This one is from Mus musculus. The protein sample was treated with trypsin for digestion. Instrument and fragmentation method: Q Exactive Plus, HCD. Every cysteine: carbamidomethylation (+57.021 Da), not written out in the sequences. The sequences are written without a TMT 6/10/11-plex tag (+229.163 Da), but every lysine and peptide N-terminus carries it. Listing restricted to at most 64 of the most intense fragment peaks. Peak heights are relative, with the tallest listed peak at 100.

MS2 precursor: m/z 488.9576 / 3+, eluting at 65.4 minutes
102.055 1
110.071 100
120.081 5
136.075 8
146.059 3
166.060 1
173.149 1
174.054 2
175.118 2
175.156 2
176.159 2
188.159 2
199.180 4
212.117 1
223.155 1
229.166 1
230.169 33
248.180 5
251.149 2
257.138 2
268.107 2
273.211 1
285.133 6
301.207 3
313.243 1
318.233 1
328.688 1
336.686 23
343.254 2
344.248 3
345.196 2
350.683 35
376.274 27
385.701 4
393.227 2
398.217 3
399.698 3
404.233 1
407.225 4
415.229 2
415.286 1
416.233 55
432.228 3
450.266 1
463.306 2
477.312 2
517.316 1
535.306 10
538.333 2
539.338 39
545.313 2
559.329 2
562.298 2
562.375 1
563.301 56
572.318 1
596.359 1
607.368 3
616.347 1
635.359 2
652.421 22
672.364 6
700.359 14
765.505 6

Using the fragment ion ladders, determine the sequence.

Converting the precursor at m/z 488.9576 (3+) to neutral mass gives 1463.851 Da.

y ions, from the C-terminus, starting at water plus a proton (19.018):
y1 376.274: +357.256 = K(+229.16)
y2 539.338: +163.064 = Y
y3 652.421: +113.083 = L/I
y4 765.505: +113.084 = L/I
Subtract the last y ion from the whole peptide (MH+): 699.35 = a stretch that the mass alone does not identify

b ladder from the N-terminus, baseline proton = 1.007:
b1 301.207: +300.200 = A with the terminal +229.16
b2 416.233: +115.026 = D
b3 563.301: +147.068 = F
b4 700.359: +137.058 = H

Peptide matched to the spectrum: ADFHLIYK, computed mass 1463.854 Da. The steps do not tell L from I, so the letters chosen there are not shown by the ladders.

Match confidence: confident, 99%
Labelled peaks: 110.07 = imm. H, 563.30 = b_3, 416.23 = b_2, 539.34 = y_2, 350.68 = b_4^2+, 230.17 = whole tag, 376.27 = y_1, 652.42 = y_3, 700.36 = b_4, 535.31 = a_3, 136.08 = imm. Y, 285.13 = internal-FH, 765.51 = y_4, 672.36 = a_4, 120.08 = imm. F, 407.23 = b_5^2+, 301.21 = b_1, 398.22 = internal-FHL, 257.14 = internal-FH-28, 251.15 = internal-HL, 273.21 = a_1, 223.16 = internal-HL-28